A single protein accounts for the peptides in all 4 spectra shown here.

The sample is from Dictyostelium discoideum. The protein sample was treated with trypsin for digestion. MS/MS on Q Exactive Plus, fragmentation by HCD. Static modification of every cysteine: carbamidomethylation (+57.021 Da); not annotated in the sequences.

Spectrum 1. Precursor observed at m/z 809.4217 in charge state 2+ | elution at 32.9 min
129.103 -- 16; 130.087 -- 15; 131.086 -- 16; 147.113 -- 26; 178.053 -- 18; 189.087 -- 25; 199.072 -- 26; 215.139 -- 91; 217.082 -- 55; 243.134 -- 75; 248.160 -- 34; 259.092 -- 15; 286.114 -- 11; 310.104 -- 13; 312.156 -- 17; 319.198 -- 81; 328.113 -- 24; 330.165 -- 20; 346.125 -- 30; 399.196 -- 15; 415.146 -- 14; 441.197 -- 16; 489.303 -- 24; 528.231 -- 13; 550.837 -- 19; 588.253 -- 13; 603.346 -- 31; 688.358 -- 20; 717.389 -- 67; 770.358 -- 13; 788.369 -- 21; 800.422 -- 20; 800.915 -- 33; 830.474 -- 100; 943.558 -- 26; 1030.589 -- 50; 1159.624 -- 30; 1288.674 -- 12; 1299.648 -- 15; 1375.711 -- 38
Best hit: IESEESILNNGIATK
Estimated confidence: almost certain, 99%
Matched peaks: y(1) (147.113), y(2) (248.160), y(3) (319.198), y(5) (489.303), y(6) (603.346), y(7) (717.389), y(8) (830.474), y(9) (943.558), y(10) (1030.589), y(11) (1159.624), y(12) (1288.674), y(13) (1375.711), y(13)(2+) (688.358), b(2) (243.134), b(3) (330.165), b(5) (588.253), b(7) (788.369), b(12) (1299.648), y(1)-H2O (129.103), y(1)-NH3 (130.087), b(3)-H2O (312.156), b(4)-H2O (441.197), b(7)-H2O (770.358), a(2) (215.139), parent-H2O(2+) (800.422), parent-NH3(2+) (800.915), internal ES-CO (189.087), internal ES-H2O (199.072), internal ES (217.082), internal EE (259.092), internal NNG (286.114), internal ESE-H2O (328.113), internal ESE (346.125), internal LNNG (399.196)

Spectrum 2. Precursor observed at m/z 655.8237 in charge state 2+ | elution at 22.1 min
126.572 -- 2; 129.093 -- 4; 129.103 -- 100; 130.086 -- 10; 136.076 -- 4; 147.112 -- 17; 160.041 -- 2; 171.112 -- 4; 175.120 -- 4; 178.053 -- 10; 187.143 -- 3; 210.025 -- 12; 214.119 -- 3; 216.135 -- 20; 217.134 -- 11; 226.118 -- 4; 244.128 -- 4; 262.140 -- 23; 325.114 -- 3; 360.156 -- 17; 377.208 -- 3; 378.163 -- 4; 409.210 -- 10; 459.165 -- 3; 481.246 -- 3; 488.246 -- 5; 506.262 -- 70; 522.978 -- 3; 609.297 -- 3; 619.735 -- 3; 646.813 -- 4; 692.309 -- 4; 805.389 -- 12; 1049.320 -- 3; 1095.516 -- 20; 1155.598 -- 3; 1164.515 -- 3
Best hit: SKGGTCTIPFDK
Estimated confidence: almost certain, 99%
Matched peaks: y(1) (147.112), y(2) (262.140), y(3) (409.210), y(4) (506.262), y(10) (1095.516), b(2) (216.135), b(7) (692.309), b(8) (805.389), y(1)-H2O (129.103), y(1)-NH3 (130.086), y(2)-H2O (244.128), internal PFD (360.156)

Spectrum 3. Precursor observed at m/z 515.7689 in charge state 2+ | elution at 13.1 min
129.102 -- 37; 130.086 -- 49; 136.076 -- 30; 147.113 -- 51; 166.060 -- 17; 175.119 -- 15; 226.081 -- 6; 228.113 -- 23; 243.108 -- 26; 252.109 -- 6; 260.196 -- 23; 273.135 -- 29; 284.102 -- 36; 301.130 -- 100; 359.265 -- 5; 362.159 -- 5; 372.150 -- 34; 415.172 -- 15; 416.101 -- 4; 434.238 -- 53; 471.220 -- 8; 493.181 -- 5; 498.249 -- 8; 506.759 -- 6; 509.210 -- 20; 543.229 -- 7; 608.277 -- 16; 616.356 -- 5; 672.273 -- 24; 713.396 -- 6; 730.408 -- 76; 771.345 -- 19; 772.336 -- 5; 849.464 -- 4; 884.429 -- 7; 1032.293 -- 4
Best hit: YHNQEVIK
Estimated confidence: almost certain, 99%
Matched peaks: y(1) (147.113), y(2) (260.196), y(3) (359.265), y(6) (730.408), y(7)(2+) (434.238), b(2) (301.130), b(3) (415.172), b(4) (543.229), b(5) (672.273), b(6) (771.345), b(7) (884.429), y(1)-H2O (129.102), y(1)-NH3 (130.086), y(7)-H2O (849.464), a(2) (273.135), parent-H2O(2+) (506.759), internal NQ (243.108), internal HN (252.109), internal NQE (372.150), internal NQEV (471.220), internal HNQE (509.210), Y immonium (136.076)

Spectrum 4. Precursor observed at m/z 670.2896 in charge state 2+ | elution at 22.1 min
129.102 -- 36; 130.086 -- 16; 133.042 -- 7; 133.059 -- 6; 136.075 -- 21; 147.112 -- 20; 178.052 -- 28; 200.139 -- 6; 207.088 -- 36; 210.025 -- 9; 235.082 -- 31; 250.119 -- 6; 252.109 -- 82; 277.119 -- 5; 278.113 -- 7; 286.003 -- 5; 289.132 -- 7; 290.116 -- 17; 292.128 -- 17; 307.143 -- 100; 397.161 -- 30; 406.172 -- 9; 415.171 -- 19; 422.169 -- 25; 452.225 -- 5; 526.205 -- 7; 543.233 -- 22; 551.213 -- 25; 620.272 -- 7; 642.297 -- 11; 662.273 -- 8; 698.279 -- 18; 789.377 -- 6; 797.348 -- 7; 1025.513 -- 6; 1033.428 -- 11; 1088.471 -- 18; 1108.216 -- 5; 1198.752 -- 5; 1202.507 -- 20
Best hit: HNYQVFEDCK
Estimated confidence: almost certain, 99%
Matched peaks: y(1) (147.112), y(2) (307.143), y(3) (422.169), y(4) (551.213), y(5) (698.279), y(6) (797.348), y(8) (1088.471), y(9) (1202.507), b(2) (252.109), b(3) (415.171), b(4) (543.233), b(5) (642.297), b(8) (1033.428), y(1)-H2O (129.102), y(1)-NH3 (130.086), y(2)-H2O (289.132), y(2)-NH3 (290.116), b(2)-NH3 (235.082), b(3)-H2O (397.161), b(4)-NH3 (526.205), internal NY-CO (250.119), internal FE (277.119), internal NY (278.113), internal YQ (292.128), internal NYQ (406.172), C(cam) immonium (133.042), Y immonium (136.075)

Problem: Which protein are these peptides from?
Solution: Uncharacterized protein (DDB_G0267828, Q55G46).

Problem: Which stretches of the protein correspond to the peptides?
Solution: IESEESILNNGIATK (155-169), SKGGTCTIPFDK (340-351), YHNQEVIK (354-361), HNYQVFEDCK (770-779).

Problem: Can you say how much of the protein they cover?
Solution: Residues covered: 45; residues in the protein: 827; coverage: 5%.